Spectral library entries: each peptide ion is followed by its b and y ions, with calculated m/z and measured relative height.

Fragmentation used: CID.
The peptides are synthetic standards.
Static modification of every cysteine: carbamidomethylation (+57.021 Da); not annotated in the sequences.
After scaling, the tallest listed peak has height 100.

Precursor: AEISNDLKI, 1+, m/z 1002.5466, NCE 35
314.171 / 10 (b3)
373.281 / 18 (y3)
401.203 / 6 (b4)
488.308 / 13 (y4)
515.246 / 10 (b5)
602.351 / 18 (y5)
630.273 / 100 (b6)
689.383 / 44 (y6)
743.357 / 67 (b7)
802.467 / 93 (y7)
871.452 / 33 (b8)
931.509 / 3 (y8)

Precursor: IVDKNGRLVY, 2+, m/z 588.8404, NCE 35
182.081 / 11 (y1)
213.160 / 16 (b2)
281.150 / 3 (y2)
328.187 / 10 (b3)
361.203 / 2 (y6²⁺)
392.227 / 17 (b7²⁺)
425.251 / 30 (y7²⁺)
448.769 / 11 (b8²⁺)
456.282 / 5 (b4)
482.764 / 75 (y8²⁺)
498.303 / 100 (b9²⁺)
532.298 / 35 (y9²⁺)
550.335 / 12 (y4)
570.325 / 27 (b5)
607.356 / 22 (y5)
721.399 / 64 (y6)
783.447 / 67 (b7)
849.494 / 16 (y7)
896.531 / 5 (b8)
964.521 / 43 (y8)
995.600 / 11 (b9)
1063.589 / 1 (y9)

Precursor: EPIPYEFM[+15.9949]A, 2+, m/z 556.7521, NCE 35
227.103 / 9 (b2)
237.090 / 12 (y2)
340.187 / 9 (b3)
384.159 / 30 (y3)
513.201 / 100 (y4)
600.303 / 12 (b5)
676.265 / 3 (y5)
729.345 / 24 (b6)
773.317 / 52 (y6)
876.414 / 36 (b7)
886.401 / 15 (y7)
1023.449 / 9 (b8)

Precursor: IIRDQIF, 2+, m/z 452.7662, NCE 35
166.086 / 46 (y1)
227.175 / 5 (b2)
279.170 / 8 (y2)
313.685 / 2 (b5²⁺)
370.227 / 24 (b6²⁺)
383.277 / 1 (b3)
407.229 / 1 (y3)
498.303 / 3 (b4)
522.256 / 1 (y4)
626.362 / 12 (b5)
739.446 / 100 (b6)

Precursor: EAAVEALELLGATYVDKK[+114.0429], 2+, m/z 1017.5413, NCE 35
371.193 / 2 (b4)
389.251 / 11 (y2)
500.235 / 1 (b5)
504.278 / 14 (y3)
571.272 / 4 (b6)
603.346 / 9 (y4)
684.356 / 8 (b7)
766.409 / 19 (y5)
767.927 / 4 (y13²⁺)
813.399 / 14 (b8)
832.449 / 4 (y14²⁺)
867.457 / 30 (y6)
881.983 / 8 (y15²⁺)
917.501 / 3 (y16²⁺)
926.483 / 25 (b9)
938.494 / 24 (y7)
953.020 / 2 (y17²⁺)
995.516 / 100 (y8)
1039.567 / 12 (b10)
1096.589 / 8 (b11)
1108.600 / 32 (y9)
1167.626 / 8 (b12)
1221.684 / 21 (y10)
1268.673 / 4 (b13)
1350.726 / 18 (y11)
1463.810 / 10 (y12)
1530.805 / 3 (b15)
1534.848 / 7 (y13)
1645.832 / 2 (b16)
1663.890 / 4 (y14)
1773.927 / 2 (b17)

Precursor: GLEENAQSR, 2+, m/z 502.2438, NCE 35
171.113 / 23 (b2)
175.119 / 24 (y1)
262.151 / 62 (y2)
288.148 / 6 (y5²⁺)
300.155 / 23 (b3)
390.210 / 58 (y3)
417.191 / 100 (y7²⁺)
429.198 / 58 (b4)
461.247 / 42 (y4)
473.733 / 8 (y8²⁺)
543.241 / 18 (b5)
575.290 / 49 (y5)
614.278 / 24 (b6)
704.332 / 70 (y6)
742.337 / 23 (b7)
829.369 / 14 (b8)
833.375 / 58 (y7)

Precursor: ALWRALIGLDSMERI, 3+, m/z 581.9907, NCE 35
185.128 / 3 (b2)
288.203 / 6 (y2)
299.677 / 3 (b5²⁺)
318.163 / 2 (y5²⁺)
356.219 / 9 (b6²⁺)
371.208 / 3 (b3)
375.676 / 6 (y6²⁺)
412.761 / 18 (b7²⁺)
417.246 / 24 (y3)
432.218 / 4 (y7²⁺)
441.271 / 14 (b8²⁺)
460.729 / 23 (y8²⁺)
497.813 / 65 (b9²⁺)
517.271 / 100 (y9²⁺)
527.309 / 8 (b4)
548.286 / 15 (y4)
555.327 / 32 (b10²⁺)
573.813 / 55 (y10²⁺)
598.346 / 10 (b5)
635.318 / 22 (y5)
664.363 / 13 (b12²⁺)
711.430 / 13 (b6)
728.884 / 8 (b13²⁺)
750.345 / 30 (y6)
780.422 / 7 (y13²⁺)
806.935 / 44 (b14²⁺)
824.514 / 20 (b7)
836.964 / 3 (y14²⁺)
863.429 / 5 (y7)
881.536 / 16 (b8)
920.451 / 14 (y8)
994.620 / 8 (b9)
1033.535 / 5 (y9)

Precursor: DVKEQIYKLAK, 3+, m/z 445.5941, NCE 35
147.113 / 12 (y1)
215.103 / 6 (b2)
300.653 / 3 (b5²⁺)
311.700 / 6 (y5²⁺)
331.234 / 9 (y3)
343.198 / 3 (b3)
357.195 / 3 (b6²⁺)
368.242 / 6 (y6²⁺)
432.271 / 6 (y7²⁺)
438.727 / 12 (b7²⁺)
459.329 / 6 (y4)
496.792 / 21 (y8²⁺)
502.774 / 3 (b8²⁺)
559.316 / 12 (b9²⁺)
560.840 / 100 (y9²⁺)
594.835 / 18 (b10²⁺)
600.299 / 9 (b5)
610.374 / 6 (y10²⁺)
622.392 / 12 (y5)
713.383 / 6 (b6)

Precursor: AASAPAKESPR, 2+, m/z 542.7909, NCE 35
175.119 / 9 (y1)
230.114 / 6 (b3)
272.172 / 8 (y2)
299.171 / 3 (b7²⁺)
301.151 / 4 (b4)
308.674 / 6 (y5²⁺)
344.193 / 3 (y6²⁺)
359.204 / 19 (y3)
392.719 / 77 (y7²⁺)
398.203 / 2 (b5)
407.209 / 1 (b9²⁺)
428.238 / 35 (y8²⁺)
455.735 / 1 (b10²⁺)
469.241 / 5 (b6)
471.754 / 67 (y9²⁺)
488.246 / 21 (y4)
507.272 / 30 (y10²⁺)
597.336 / 18 (b7)
616.341 / 11 (y5)
687.378 / 9 (y6)
726.378 / 17 (b8)
784.431 / 100 (y7)
813.410 / 6 (b9)
855.468 / 7 (y8)
910.463 / 5 (b10)
942.500 / 10 (y9)

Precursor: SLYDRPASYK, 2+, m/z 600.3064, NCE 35
201.123 / 18 (b2)
310.176 / 16 (y2)
361.203 / 14 (y6²⁺)
364.187 / 6 (b3)
397.208 / 13 (y3)
402.206 / 1 (b7²⁺)
418.717 / 4 (y7²⁺)
445.722 / 2 (b8²⁺)
468.245 / 3 (y4)
479.214 / 22 (b4)
500.248 / 100 (y8²⁺)
527.254 / 7 (b9²⁺)
556.790 / 27 (y9²⁺)
565.298 / 35 (y5)
635.315 / 32 (b5)
721.399 / 94 (y6)
732.367 / 2 (b6)
803.405 / 22 (b7)
836.426 / 38 (y7)
890.437 / 46 (b8)
999.489 / 79 (y8)
1053.500 / 74 (b9)

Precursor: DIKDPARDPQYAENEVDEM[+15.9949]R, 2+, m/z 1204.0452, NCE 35
451.197 / 4 (y3)
566.224 / 1 (y4)
796.431 / 4 (b7)
908.378 / 2 (y7)
911.458 / 31 (b8)
968.429 / 100 (y16²⁺)
1025.942 / 2 (y17²⁺)
1136.569 / 1 (b10)
1146.532 / 18 (y19²⁺)
1496.632 / 29 (y12)
1499.713 / 2 (b13)
1956.893 / 8 (b17)